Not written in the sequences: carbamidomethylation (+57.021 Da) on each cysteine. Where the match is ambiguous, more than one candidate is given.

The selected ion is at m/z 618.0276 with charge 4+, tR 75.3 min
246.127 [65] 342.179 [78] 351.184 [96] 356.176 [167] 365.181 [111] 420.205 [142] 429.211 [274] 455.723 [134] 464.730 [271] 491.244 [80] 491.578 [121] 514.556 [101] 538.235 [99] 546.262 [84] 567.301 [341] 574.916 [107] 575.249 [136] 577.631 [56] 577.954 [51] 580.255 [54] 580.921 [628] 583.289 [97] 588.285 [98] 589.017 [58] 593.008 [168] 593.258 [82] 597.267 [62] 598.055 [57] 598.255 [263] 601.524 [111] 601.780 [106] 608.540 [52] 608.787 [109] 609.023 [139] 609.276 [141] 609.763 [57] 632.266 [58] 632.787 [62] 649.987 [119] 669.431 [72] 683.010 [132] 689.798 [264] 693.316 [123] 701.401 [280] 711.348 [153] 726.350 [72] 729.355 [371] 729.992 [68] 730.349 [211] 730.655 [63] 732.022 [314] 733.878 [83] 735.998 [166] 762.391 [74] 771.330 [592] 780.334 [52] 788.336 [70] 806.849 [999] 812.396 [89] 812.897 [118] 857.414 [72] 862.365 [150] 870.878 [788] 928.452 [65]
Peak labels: [(689.798, "y13^2"), (771.330, "y14^2 +Y"), (514.556, "y14^3"), (806.849, "y15^2 +A"), (538.235, "y15^3"), (870.878, "y16^2 +Q"), (580.921, "y16^3"), (729.355, "b6"), (365.181, "b6^2"), (857.414, "b7 +Q"), (429.211, "b7^2"), (928.452, "b8 +A"), (464.730, "b8^2"), (546.262, "b9^2 +Y"), (862.365, "y16-NH3^2"), (711.348, "b6-H2O"), (356.176, "b6-H2O^2"), (420.205, "b7-H2O^2"), (455.723, "b8-H2O^2")]
Best match: EHTFTIQAYDCGEGPDGTNTKK (60%)
Observed mass: 2468.081 Da

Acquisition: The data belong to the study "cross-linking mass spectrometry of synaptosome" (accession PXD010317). Material from Mus musculus was analysed. Sample details: run type: fraction series; strain: C57BL/6; material: hippocampus; extract: synaptosome fraction; treatment: DSSO cross-linking; fraction: SCX fraction 17. Protease: trypsin. Instrument used: LTQ Orbitrap Elite. Fragmentation used: CID.